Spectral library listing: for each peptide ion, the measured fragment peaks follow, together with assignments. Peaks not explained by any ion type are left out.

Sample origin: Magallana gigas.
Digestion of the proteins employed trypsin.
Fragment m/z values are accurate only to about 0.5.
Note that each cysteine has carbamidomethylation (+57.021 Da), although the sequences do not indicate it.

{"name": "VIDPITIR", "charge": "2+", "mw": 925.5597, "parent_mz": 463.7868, "ms2": [
  {"mz": 185.17, "intensity": 23, "ion": "a2"},
  {"mz": 213.18, "intensity": 22, "ion": "b2"},
  {"mz": 328.29, "intensity": 18, "ion": "b3"},
  {"mz": 357.90, "intensity": 10, "ion": "y6²⁺"},
  {"mz": 454.89, "intensity": 6, "ion": "parent-H2O²⁺"},
  {"mz": 581.45, "intensity": 5, "ion": "y5-H2O"},
  {"mz": 599.43, "intensity": 31, "ion": "y5"},
  {"mz": 600.41, "intensity": 8, "ion": "y5 13C"},
  {"mz": 714.47, "intensity": 100, "ion": "y6"},
  {"mz": 715.45, "intensity": 26, "ion": "y6 13C"},
  {"mz": 827.54, "intensity": 2, "ion": "y7"}
]}
Certainty: 99%

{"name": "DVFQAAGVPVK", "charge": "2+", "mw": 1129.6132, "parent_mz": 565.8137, "ms2": [
  {"mz": 343.34, "intensity": 82, "ion": "y3"},
  {"mz": 442.31, "intensity": 9, "ion": "y4"},
  {"mz": 458.98, "intensity": 26, "ion": "y9²⁺"},
  {"mz": 490.30, "intensity": 3, "ion": "b4"},
  {"mz": 499.37, "intensity": 16, "ion": "y5"},
  {"mz": 500.37, "intensity": 5, "ion": "y5 13C"},
  {"mz": 508.46, "intensity": 8, "ion": "y10²⁺"},
  {"mz": 632.33, "intensity": 14, "ion": "b6"},
  {"mz": 633.32, "intensity": 4, "ion": "b6 13C"},
  {"mz": 641.47, "intensity": 10, "ion": "y7"},
  {"mz": 689.38, "intensity": 9, "ion": "b7"},
  {"mz": 690.37, "intensity": 3, "ion": "b7 13C"},
  {"mz": 769.53, "intensity": 5, "ion": "y8"},
  {"mz": 770.48, "intensity": 5, "ion": "b8-H2O"},
  {"mz": 788.44, "intensity": 100, "ion": "b8"},
  {"mz": 789.44, "intensity": 25, "ion": "b8 13C"},
  {"mz": 916.55, "intensity": 5, "ion": "y9"},
  {"mz": 984.52, "intensity": 11, "ion": "b10"},
  {"mz": 985.49, "intensity": 5, "ion": "b10 13C"}
]}
Certainty: 99%

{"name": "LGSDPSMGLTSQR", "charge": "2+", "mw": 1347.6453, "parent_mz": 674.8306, "ms2": [
  {"mz": 355.20, "intensity": 8, "ion": "b4-H2O"},
  {"mz": 373.22, "intensity": 29, "ion": "b4"},
  {"mz": 390.24, "intensity": 8, "ion": "y3"},
  {"mz": 488.90, "intensity": 42, "ion": "y9²⁺"},
  {"mz": 491.23, "intensity": 24, "ion": "y4"},
  {"mz": 492.19, "intensity": 5, "ion": "y4 13C"},
  {"mz": 546.16, "intensity": 4, "ion": "y10²⁺"},
  {"mz": 589.86, "intensity": 10, "ion": "y11²⁺"},
  {"mz": 604.43, "intensity": 4, "ion": "y5"},
  {"mz": 618.51, "intensity": 9, "ion": "y12²⁺"},
  {"mz": 661.34, "intensity": 38, "ion": "y6"},
  {"mz": 662.38, "intensity": 10, "ion": "y6 13C"},
  {"mz": 665.67, "intensity": 37, "ion": "parent-H2O²⁺"},
  {"mz": 688.31, "intensity": 11, "ion": "b7"},
  {"mz": 745.28, "intensity": 5, "ion": "b8"},
  {"mz": 792.41, "intensity": 11, "ion": "y7"},
  {"mz": 793.41, "intensity": 5, "ion": "y7 13C"},
  {"mz": 858.39, "intensity": 11, "ion": "b9"},
  {"mz": 859.41, "intensity": 5, "ion": "b9 13C"},
  {"mz": 879.41, "intensity": 10, "ion": "y8"},
  {"mz": 976.44, "intensity": 100, "ion": "y9"},
  {"mz": 977.42, "intensity": 39, "ion": "y9 13C"},
  {"mz": 1091.45, "intensity": 5, "ion": "y10"}
]}
Certainty: 99%

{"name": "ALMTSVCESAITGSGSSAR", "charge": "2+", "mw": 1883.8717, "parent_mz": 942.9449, "ms2": [
  {"mz": 477.28, "intensity": 11, "ion": "y5"},
  {"mz": 564.28, "intensity": 10, "ion": "y6"},
  {"mz": 585.28, "intensity": 10, "ion": "b6-H2O"},
  {"mz": 621.28, "intensity": 37, "ion": "y7"},
  {"mz": 622.41, "intensity": 11, "ion": "y7 13C"},
  {"mz": 722.37, "intensity": 100, "ion": "y8"},
  {"mz": 723.44, "intensity": 27, "ion": "y8 13C"},
  {"mz": 835.42, "intensity": 42, "ion": "y9"},
  {"mz": 836.61, "intensity": 18, "ion": "y9 13C"},
  {"mz": 906.51, "intensity": 16, "ion": "y10"},
  {"mz": 907.48, "intensity": 11, "ion": "y10 13C"},
  {"mz": 993.44, "intensity": 20, "ion": "y11"},
  {"mz": 994.47, "intensity": 9, "ion": "y11 13C"},
  {"mz": 1032.44, "intensity": 13, "ion": "b10-H2O"},
  {"mz": 1033.39, "intensity": 9, "ion": "b10-H2O 13C"},
  {"mz": 1050.50, "intensity": 9, "ion": "b10"},
  {"mz": 1122.62, "intensity": 18, "ion": "y12"},
  {"mz": 1123.60, "intensity": 8, "ion": "y12 13C"},
  {"mz": 1145.44, "intensity": 18, "ion": "b11-H2O"},
  {"mz": 1146.44, "intensity": 11, "ion": "b11-H2O 13C"},
  {"mz": 1163.48, "intensity": 19, "ion": "b11"},
  {"mz": 1164.50, "intensity": 15, "ion": "b11 13C"},
  {"mz": 1246.49, "intensity": 9, "ion": "b12-H2O"},
  {"mz": 1264.63, "intensity": 19, "ion": "b12"},
  {"mz": 1282.50, "intensity": 41, "ion": "y13"},
  {"mz": 1283.58, "intensity": 22, "ion": "y13 13C"}
]}
Certainty: 99%

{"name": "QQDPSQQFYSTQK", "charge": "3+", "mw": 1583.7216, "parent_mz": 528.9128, "ms2": [
  {"mz": 333.81, "intensity": 39, "ion": "b6-H2O²⁺"},
  {"mz": 342.63, "intensity": 15, "ion": "b6²⁺"},
  {"mz": 387.43, "intensity": 16, "ion": "y6²⁺"},
  {"mz": 406.66, "intensity": 40, "ion": "b7²⁺"},
  {"mz": 451.35, "intensity": 24, "ion": "y7²⁺"},
  {"mz": 463.19, "intensity": 24, "ion": "y4"},
  {"mz": 471.44, "intensity": 32, "ion": "b8-H2O²⁺"},
  {"mz": 480.30, "intensity": 74, "ion": "b8²⁺"},
  {"mz": 515.40, "intensity": 25, "ion": "y8²⁺"},
  {"mz": 538.26, "intensity": 26, "ion": "b5-H2O"},
  {"mz": 607.48, "intensity": 16, "ion": "y10²⁺"},
  {"mz": 626.31, "intensity": 100, "ion": "y5"},
  {"mz": 627.34, "intensity": 18, "ion": "y5 13C"},
  {"mz": 684.25, "intensity": 19, "ion": "b6"},
  {"mz": 773.36, "intensity": 54, "ion": "y6"},
  {"mz": 812.34, "intensity": 38, "ion": "b7"},
  {"mz": 901.41, "intensity": 19, "ion": "y7"}
]}
Certainty: 99%

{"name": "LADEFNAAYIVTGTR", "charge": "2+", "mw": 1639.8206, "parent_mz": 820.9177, "ms2": [
  {"mz": 434.30, "intensity": 48, "ion": "y4"},
  {"mz": 533.28, "intensity": 57, "ion": "y5"},
  {"mz": 646.40, "intensity": 72, "ion": "y6"},
  {"mz": 647.38, "intensity": 15, "ion": "y6 13C"},
  {"mz": 690.29, "intensity": 14, "ion": "b6"},
  {"mz": 744.38, "intensity": 27, "ion": "b7-NH3"},
  {"mz": 761.41, "intensity": 24, "ion": "b7"},
  {"mz": 809.35, "intensity": 100, "ion": "y7"},
  {"mz": 810.48, "intensity": 29, "ion": "y7 13C"},
  {"mz": 880.50, "intensity": 77, "ion": "y8"},
  {"mz": 881.46, "intensity": 24, "ion": "y8 13C"},
  {"mz": 951.48, "intensity": 46, "ion": "y9"},
  {"mz": 952.47, "intensity": 22, "ion": "y9 13C"},
  {"mz": 995.44, "intensity": 28, "ion": "b9"},
  {"mz": 1065.51, "intensity": 48, "ion": "y10"},
  {"mz": 1066.52, "intensity": 23, "ion": "y10 13C"},
  {"mz": 1108.50, "intensity": 26, "ion": "b10"},
  {"mz": 1109.54, "intensity": 13, "ion": "b10 13C"},
  {"mz": 1207.52, "intensity": 25, "ion": "b11"},
  {"mz": 1212.58, "intensity": 26, "ion": "y11"},
  {"mz": 1213.66, "intensity": 14, "ion": "y11 13C"}
]}
Certainty: 99%